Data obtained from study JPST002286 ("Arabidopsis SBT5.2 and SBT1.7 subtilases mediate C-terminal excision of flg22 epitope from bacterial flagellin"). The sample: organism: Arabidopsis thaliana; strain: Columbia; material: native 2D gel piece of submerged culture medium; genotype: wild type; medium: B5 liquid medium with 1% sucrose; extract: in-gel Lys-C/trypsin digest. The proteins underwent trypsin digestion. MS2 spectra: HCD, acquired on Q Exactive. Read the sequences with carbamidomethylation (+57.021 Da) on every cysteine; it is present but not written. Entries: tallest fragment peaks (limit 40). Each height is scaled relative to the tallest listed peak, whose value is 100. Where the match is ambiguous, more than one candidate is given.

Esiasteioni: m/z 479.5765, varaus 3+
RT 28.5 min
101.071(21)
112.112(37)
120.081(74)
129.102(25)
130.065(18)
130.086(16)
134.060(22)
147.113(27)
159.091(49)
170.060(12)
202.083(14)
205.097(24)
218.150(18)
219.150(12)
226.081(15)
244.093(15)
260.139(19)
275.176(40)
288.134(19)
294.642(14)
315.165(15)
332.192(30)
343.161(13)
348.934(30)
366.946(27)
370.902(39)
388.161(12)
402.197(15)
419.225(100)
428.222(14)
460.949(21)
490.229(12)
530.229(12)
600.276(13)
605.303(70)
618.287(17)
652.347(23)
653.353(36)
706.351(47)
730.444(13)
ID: QDVFGALTWSNAK - almost certain, 99%
Intensity explained: 67%; Measured neutral mass: 1435.708 Da; Order not shown by the fragments: Q1-D2, G5-A6
Assignments:
y4 419.225
imm(F) 120.081
y5 605.303
imm(W) 159.091
y6 706.351
y3 332.192
y1 147.113
y1-H2O 129.102
FG internal 205.097
a1 101.071
TW internal 288.134
TW-CO internal 260.139
y2 218.150
b6 618.287
y1-NH3 130.086
y4-NH3 402.197
b2 244.093
a3 315.165
b2-H2O 226.081
y5-NH3²⁺ 294.642
SN internal 202.083
b6-H2O 600.276
b3 343.161
b5-NH3 530.229
b4 490.229
WSN internal 388.161